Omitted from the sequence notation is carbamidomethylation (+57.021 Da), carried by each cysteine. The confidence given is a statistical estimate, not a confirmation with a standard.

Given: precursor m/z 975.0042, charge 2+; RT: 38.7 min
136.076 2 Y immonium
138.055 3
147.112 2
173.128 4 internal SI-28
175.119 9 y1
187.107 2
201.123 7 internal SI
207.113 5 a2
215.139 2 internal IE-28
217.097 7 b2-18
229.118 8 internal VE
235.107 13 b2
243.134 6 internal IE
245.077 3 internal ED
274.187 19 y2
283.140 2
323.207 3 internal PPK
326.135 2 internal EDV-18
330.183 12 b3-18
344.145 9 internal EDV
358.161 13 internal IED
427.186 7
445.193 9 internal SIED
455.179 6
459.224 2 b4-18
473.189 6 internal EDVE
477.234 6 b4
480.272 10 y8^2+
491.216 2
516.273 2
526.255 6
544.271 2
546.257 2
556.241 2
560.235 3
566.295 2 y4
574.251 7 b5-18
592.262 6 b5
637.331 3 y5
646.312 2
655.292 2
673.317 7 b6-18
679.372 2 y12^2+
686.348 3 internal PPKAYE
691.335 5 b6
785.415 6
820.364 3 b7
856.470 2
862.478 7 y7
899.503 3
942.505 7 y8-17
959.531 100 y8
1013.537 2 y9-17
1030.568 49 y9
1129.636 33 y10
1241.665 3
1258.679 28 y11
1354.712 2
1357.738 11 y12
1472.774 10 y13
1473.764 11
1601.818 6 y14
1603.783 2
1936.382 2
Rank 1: FSIEDVEVAPPKAYEVR
Confidence: confident
Modifications: none
Cleavages seen: 13 of 16
From protein: All-trans-retinol dehydrogenase [NAD(+)] ADH1B (ADH1B, P00325)

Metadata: Derived from Homo sapiens. Ion dissociation was performed by HCD.